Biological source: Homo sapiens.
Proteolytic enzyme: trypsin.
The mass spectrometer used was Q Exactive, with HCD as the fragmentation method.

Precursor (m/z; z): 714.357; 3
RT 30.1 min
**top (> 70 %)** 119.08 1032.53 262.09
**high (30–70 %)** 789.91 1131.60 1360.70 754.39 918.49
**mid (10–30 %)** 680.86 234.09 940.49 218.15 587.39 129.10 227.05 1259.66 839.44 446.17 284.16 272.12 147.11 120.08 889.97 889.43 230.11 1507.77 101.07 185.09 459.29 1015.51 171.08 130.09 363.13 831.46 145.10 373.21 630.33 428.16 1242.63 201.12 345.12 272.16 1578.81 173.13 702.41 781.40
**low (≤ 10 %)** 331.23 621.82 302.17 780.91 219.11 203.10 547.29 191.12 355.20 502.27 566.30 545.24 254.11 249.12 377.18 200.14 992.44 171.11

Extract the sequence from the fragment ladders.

The 3+ precursor ion, m/z 714.357, has neutral mass 2140.049 Da.

y ladder from the C-terminus, baseline water + proton = 19.018:
y1 147.11: +128.09 = K
y2 218.15: +71.04 = A
y3 331.23: +113.08 = L/I
y ion 459.29: +128.06 = tentatively Q, or A + G, order unknown
y ion 587.39: +128.10 = K
y ion 702.41: +115.02 = D
y ion 831.46: +129.05 = E
y ion 918.49: +87.03 = S
y ion 1032.53: +114.04 = N
y ion 1131.60: +99.07 = V
y ion 1259.66: +128.06 = Q
y ion 1360.70: +101.04 = T
y ion 1507.77: +147.07 = F
y ion 1578.81: +71.04 = A
Taking the last y ion from MH+ leaves 562.25 = a stretch that the mass alone does not identify

In the b series, reading runs from the N-terminus and begins at a proton (1.007):
b2 262.09: +261.08 = tentatively C(+57.02) + T, or M(+15.99) + N, order unknown
b3 363.13: +101.04 = T

b 363.13 plus y 1578.81 differs from the neutral mass plus two protons by 200.12 = tentatively L/I + S, or T + V, order unknown

Result: <gap 261.08>T<gap 200.12>AFTQVNSEDK<gap 128.06>LAK, incomplete where a mass is shown. Each L may be isoleucine.

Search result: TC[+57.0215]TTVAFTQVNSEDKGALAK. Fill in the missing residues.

261.08 Da is TC[+57.0215], whose residues add up to 261.078.
200.12 Da is TV, whose residues add up to 200.116.
128.06 Da is GA, whose residues add up to 128.059.
Total: 2140.047 Da calculated, 2140.049 Da from the precursor.

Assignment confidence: high, 99%
What each peak is:
147.11	y(1)
218.15	y(2)
331.23	y(3)
459.29	y(5)
587.39	y(6)
702.41	y(7)
831.46	y(8)
918.49	y(9)
1032.53	y(10)
1131.60	y(11)
566.30	y(11)²⁺
1259.66	y(12)
630.33	y(12)²⁺
1360.70	y(13)
680.86	y(13)²⁺
1507.77	y(14)
754.39	y(14)²⁺
1578.81	y(15)
789.91	y(15)²⁺
839.44	y(16)²⁺
889.97	y(17)²⁺
940.49	y(18)²⁺
262.09	b(2)
363.13	b(3)
129.10	y(1)-H2O
130.09	y(1)-NH3
200.14	y(2)-H2O
201.12	y(2)-NH3
1015.51	y(10)-NH3
1242.63	y(12)-NH3
621.82	y(12)-NH3²⁺
780.91	y(15)-H2O²⁺
781.40	y(15)-NH3²⁺
345.12	b(3)-H2O
446.17	b(4)-H2O
545.24	b(5)-H2O
234.09	a(2)
171.11	VA internal
185.09	TT-H2O internal
191.12	AF-CO internal
203.10	TT internal
219.11	AF internal
230.11	TQ internal
249.12	FT internal
272.16	TVA internal
284.16	TTV-H2O internal
302.17	TTV internal
373.21	TTVA internal
377.18	FTQ internal
101.07	imm. Q
120.08	imm. F